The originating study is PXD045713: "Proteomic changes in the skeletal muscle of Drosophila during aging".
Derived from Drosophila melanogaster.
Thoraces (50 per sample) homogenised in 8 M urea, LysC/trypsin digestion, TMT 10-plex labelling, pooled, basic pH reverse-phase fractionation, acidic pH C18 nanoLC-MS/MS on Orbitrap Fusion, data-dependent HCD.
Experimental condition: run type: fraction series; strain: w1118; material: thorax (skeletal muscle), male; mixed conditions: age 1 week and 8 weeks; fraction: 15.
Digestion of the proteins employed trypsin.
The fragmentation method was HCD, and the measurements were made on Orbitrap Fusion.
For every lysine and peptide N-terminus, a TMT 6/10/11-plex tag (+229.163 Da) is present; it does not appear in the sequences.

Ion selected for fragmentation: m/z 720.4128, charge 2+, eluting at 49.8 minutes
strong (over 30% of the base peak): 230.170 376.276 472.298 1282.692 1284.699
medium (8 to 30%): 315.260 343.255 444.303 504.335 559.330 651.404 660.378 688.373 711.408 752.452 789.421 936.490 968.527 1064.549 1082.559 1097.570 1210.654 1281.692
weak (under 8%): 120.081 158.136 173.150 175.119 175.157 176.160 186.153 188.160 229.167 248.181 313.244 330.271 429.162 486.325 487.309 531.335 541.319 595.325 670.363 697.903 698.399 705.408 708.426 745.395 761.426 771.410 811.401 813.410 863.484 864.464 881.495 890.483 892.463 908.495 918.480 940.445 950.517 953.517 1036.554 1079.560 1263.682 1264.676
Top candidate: LESETFQK
Conf.: secure
Mods: only the fixed ones; Formula: C59[13C]8H108N12[15N]2O20; Calculated mass: 1438.8073 Da; Precursor error: +2.6 ppm; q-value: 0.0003; Protein: Eukaryotic translation initiation factor 4G1, isoform B (eIF4G1, A8DZ29); Protein positions: 1823-1830; Species: Drosophila melanogaster; Measured neutral mass: 1438.811 Da; Residues whose order the peaks leave open: none
Annotated peaks:
m/z 120.081: imm. F
m/z 230.170: intact tag
m/z 315.260: a(1)
m/z 343.255: b(1)
m/z 376.276: y(1)
m/z 444.303: a(2)
m/z 472.298: b(2)
m/z 486.325: y(2)-H2O
m/z 487.309: y(2)-NH3
m/z 504.335: y(2)
m/z 531.335: a(3)
m/z 541.319: b(3)-H2O
m/z 559.330: b(3)
m/z 651.404: y(3)
m/z 660.378: a(4)
m/z 670.363: b(4)-H2O
m/z 688.373: b(4)
m/z 711.408: prec-H2O++
m/z 752.452: y(4)
m/z 761.426: a(5)
m/z 771.410: b(5)-H2O
m/z 789.421: b(5)
m/z 863.484: y(5)-H2O
m/z 864.464: y(5)-NH3
m/z 881.495: y(5)
m/z 908.495: a(6)
m/z 918.480: b(6)-H2O
m/z 936.490: b(6)
m/z 950.517: y(6)-H2O
m/z 968.527: y(6)
m/z 1036.554: a(7)
m/z 1064.549: b(7)
m/z 1079.560: y(7)-H2O
m/z 1097.570: y(7)